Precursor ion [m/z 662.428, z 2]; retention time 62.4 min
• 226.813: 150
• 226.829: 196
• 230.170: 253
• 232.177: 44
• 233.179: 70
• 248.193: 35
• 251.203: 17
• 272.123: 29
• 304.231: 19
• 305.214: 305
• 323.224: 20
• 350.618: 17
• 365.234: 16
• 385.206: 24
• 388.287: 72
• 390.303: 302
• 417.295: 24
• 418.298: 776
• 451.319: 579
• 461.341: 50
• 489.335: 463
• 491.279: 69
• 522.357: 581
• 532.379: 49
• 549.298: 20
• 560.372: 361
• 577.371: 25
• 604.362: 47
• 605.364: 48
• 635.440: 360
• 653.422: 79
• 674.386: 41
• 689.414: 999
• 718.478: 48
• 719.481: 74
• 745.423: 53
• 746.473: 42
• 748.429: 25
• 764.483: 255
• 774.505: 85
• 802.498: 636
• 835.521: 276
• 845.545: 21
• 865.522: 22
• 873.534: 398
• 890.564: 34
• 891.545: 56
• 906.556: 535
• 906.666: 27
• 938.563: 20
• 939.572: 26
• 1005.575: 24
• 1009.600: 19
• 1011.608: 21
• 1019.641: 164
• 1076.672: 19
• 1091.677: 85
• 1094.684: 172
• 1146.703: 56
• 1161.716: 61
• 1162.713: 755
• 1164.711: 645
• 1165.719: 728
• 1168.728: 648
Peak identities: y_1 451.319, y_2 522.357, y_3 635.440, y_4 764.483, y_5 835.521, y_6 906.556, b_1 418.298, b_2 489.335, b_3 560.372, b_4 689.414, b_5 802.498, b_6 873.534, y_4-H2O 746.473, a_1 390.303, a_2 461.341, a_3 532.379, a_5 774.505, a_6 845.545, precursor-H2O^2 653.422, int(AAE) 272.123, int(AAEI) 385.206, tag ion 305.214
What it could be:
- [TMTpro]-LAAEIAK[TMTpro], 98%
PTMs: a TMTpro tag on the N-terminus and a TMTpro tag on K7
Share of listed intensity explained: 59%
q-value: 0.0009
Order not shown by the fragments: none

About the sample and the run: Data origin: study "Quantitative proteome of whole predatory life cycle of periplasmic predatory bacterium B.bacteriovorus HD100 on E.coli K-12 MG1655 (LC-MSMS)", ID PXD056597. Sample source (organism): Bdellovibrio bacteriovorus HD100. Conditions of this sample: strain: HD100 and K-12 MG1655; material: cell pellet; genotype: wild type; medium: Ca/HEPES buffer. The protease here was trypsin. Analysis was carried out on Orbitrap Fusion Lumos.